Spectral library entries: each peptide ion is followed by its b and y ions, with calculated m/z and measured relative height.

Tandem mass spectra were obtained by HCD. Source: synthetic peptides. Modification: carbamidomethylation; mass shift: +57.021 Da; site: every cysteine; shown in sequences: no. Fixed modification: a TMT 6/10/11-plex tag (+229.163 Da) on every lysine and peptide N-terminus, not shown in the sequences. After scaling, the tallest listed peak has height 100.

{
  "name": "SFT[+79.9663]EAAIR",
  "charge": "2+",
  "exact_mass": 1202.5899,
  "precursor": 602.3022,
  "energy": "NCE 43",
  "mz_values": [175.119, 430.277, 317.202, 559.320, 288.203, 359.240, 464.271],
  "intensity_values": [100, 35, 27, 15, 11, 10, 10],
  "label": ["y1+", "y4+", "b1+", "y5+", "y2+", "y3+", "b2+"]
}

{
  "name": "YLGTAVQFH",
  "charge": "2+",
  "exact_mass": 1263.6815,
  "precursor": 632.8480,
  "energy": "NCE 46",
  "mz_values": [156.077, 664.387, 393.234, 735.424, 563.339, 506.318, 303.145, 834.492, 962.551],
  "intensity_values": [100, 46, 37, 37, 21, 19, 10, 8, 2],
  "label": ["y1+", "b4+", "b1+", "b5+", "b3+", "b2+", "y2+", "b6+", "b7+"]
}

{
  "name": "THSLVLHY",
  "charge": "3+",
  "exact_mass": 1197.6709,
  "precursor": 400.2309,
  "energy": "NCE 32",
  "mz_values": [319.140, 334.700, 278.158, 767.461, 668.393, 468.277, 555.309, 331.218, 234.642, 384.234, 182.081, 432.224, 531.293, 880.545, 731.409, 644.377, 440.776, 509.306],
  "intensity_values": [100, 80, 76, 61, 55, 53, 53, 51, 46, 35, 33, 23, 22, 20, 8, 7, 3, 3],
  "label": ["y2+", "b4++", "b3++", "b5+", "b4+", "b2+", "b3+", "b1+", "b2++", "b5++", "y1+", "y3+", "y4+", "b6+", "y6+", "y5+", "b6++", "b7++"]
}

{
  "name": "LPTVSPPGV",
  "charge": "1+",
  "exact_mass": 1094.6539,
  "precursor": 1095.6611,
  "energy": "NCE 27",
  "mz_values": [727.455, 369.213, 640.423, 753.414, 343.254, 541.355, 456.245, 978.582, 272.160, 824.508, 440.307],
  "intensity_values": [100, 50, 46, 37, 24, 10, 6, 4, 3, 3, 1],
  "label": ["b5+", "y4+", "b4+", "y8+", "b1+", "b3+", "y5+", "b8+", "y3+", "b6+", "b2+"]
}

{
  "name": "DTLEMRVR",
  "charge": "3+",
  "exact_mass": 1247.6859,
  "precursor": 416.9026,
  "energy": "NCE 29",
  "mz_values": [281.168, 345.197, 452.755, 688.371, 446.245, 175.119, 559.329, 402.231, 488.260, 274.187, 537.794, 561.329, 345.689, 430.288, 690.372],
  "intensity_values": [100, 40, 29, 26, 24, 22, 15, 12, 11, 5, 4, 3, 2, 2, 2],
  "label": ["y4++", "b1+", "y7++", "b4+", "b2+", "y1+", "b3+", "y6++", "b6++", "y2+", "b7++", "y4+", "y5++", "y3+", "y5+"]
}

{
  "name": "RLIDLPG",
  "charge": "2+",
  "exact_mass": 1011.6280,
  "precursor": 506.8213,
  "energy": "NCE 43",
  "mz_values": [364.237, 173.092, 727.466, 386.271, 420.779, 612.439, 840.550, 469.305, 499.355],
  "intensity_values": [100, 42, 29, 4, 4, 3, 3, 2, 2],
  "label": ["b4++", "y2+", "b4+", "b1+", "b5++", "b3+", "b5+", "b6++", "b2+"]
}

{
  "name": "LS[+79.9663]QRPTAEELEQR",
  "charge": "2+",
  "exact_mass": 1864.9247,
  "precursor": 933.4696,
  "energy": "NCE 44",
  "mz_values": [303.178, 175.119, 343.254, 1072.527, 545.304, 674.347, 432.220, 874.427, 975.474],
  "intensity_values": [100, 84, 35, 30, 27, 21, 8, 8, 4],
  "label": ["y2+", "y1+", "b1+", "y9+", "y4+", "y5+", "y3+", "y7+", "y8+"]
}

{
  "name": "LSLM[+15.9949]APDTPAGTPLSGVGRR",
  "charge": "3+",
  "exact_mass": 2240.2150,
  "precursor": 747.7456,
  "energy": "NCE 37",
  "mz_values": [634.857, 584.333, 421.254, 543.370, 175.119, 761.443, 343.254, 690.406, 430.286, 841.500, 973.523, 740.897, 1074.570, 500.288, 631.363, 776.416, 1167.659, 272.669, 316.185, 471.778, 999.569, 388.242, 535.807, 744.448, 949.991, 1070.607, 331.220, 942.548, 1034.059, 1268.707],
  "intensity_values": [100, 35, 32, 24, 23, 22, 18, 17, 16, 14, 10, 9, 6, 5, 5, 4, 4, 3, 3, 3, 3, 2, 2, 2, 2, 2, 1, 1, 1, 1],
  "label": ["y13++", "y12++", "y8++", "b3+", "y1+", "b5+", "b1+", "b4+", "b2+", "y8+", "b7+", "y15++", "b8+", "y10++", "y6+", "y16++", "y12+", "y5++", "y6++", "y9++", "y10+", "y3+", "y11++", "y7+", "y19++", "y11+", "y2+", "y9+", "b19++", "y13+"]
}

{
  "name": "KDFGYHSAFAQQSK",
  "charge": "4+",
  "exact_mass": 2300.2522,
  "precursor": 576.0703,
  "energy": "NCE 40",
  "mz_values": [535.308, 463.308, 431.905, 591.366, 603.837, 376.276, 402.894, 453.776, 647.353, 351.731, 455.584, 682.872, 719.425, 790.462, 756.406, 1069.608, 906.545, 425.265, 504.606, 937.530, 232.158, 791.925, 528.285, 587.428],
  "intensity_values": [100, 57, 38, 30, 29, 28, 27, 25, 22, 18, 14, 14, 10, 8, 7, 7, 4, 3, 3, 3, 2, 2, 1, 1],
  "label": ["b5++", "y2+", "b7+++", "y3+", "b6++", "y1+", "b6+++", "b4++", "b7++", "b2++", "b8+++", "b8++", "y4+", "y5+", "b9++", "b5+", "b4+", "b3++", "b9+++", "y6+", "y2++", "b10++", "b10+++", "b1+"]
}

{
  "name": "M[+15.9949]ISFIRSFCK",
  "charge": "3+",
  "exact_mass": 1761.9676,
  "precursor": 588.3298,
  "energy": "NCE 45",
  "mz_values": [536.306, 770.407, 376.276, 683.375, 593.834, 577.322, 377.206, 637.350, 693.892, 724.390, 520.300, 490.290, 463.758, 926.508, 268.657, 342.191, 1273.693],
  "intensity_values": [100, 97, 85, 53, 25, 18, 17, 17, 17, 10, 7, 6, 5, 4, 3, 3, 3],
  "label": ["y2+", "y4+", "y1+", "y3+", "y7++", "b3+", "b1+", "y8++", "y9++", "b4+", "y6++", "b2+", "y5++", "y5+", "y2++", "y3++", "y8+"]
}